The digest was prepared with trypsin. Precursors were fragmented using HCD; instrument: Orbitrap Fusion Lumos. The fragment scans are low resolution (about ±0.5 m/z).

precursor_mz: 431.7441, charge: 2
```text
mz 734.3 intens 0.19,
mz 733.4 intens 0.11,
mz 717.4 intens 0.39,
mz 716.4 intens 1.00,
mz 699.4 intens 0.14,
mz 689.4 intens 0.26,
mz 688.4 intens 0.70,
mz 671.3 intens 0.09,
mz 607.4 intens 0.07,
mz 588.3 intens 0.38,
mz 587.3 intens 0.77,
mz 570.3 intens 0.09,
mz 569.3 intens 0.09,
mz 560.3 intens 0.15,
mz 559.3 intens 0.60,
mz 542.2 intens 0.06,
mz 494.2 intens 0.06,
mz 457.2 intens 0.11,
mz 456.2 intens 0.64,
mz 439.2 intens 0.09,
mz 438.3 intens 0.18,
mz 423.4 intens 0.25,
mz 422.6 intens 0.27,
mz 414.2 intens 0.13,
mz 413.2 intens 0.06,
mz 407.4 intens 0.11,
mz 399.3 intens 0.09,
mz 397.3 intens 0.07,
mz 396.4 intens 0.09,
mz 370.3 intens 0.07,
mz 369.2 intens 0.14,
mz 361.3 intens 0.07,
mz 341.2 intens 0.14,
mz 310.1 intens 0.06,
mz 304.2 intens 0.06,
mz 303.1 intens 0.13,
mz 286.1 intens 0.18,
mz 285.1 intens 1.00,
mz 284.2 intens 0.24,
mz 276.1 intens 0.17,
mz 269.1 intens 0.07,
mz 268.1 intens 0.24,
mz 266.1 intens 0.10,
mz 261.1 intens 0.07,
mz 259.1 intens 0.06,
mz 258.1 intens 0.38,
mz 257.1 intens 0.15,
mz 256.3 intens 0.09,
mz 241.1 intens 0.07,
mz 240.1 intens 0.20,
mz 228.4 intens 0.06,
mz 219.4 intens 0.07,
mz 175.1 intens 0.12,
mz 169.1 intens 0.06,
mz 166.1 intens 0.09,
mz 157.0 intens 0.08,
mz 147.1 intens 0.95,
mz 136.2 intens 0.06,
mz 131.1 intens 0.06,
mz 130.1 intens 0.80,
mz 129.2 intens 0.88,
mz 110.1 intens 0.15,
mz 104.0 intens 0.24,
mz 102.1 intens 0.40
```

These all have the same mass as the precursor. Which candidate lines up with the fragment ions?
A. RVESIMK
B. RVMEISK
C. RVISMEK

C, that is, RVISMEK. b and y ions matched in the spectrum: 5 for A, 6 for B and 12 for C.

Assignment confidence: firm
What each peak is: 147.1 is y1; 276.1 is y2; 494.2 is y4; 607.4 is y5; 256.3 is b2; 369.2 is b3; 456.2 is b4; 587.3 is b5; 716.4 is b6; 438.3 is b4-H2O; 569.3 is b5-H2O; 570.3 is b5-NH3; 699.4 is b6-NH3; 341.2 is a3; 129.2 is a1 or y1-H2O; 104.0 is Imm-M; 457.2 is b4 isotope; 588.3 is b5 isotope; 717.4 is b6 isotope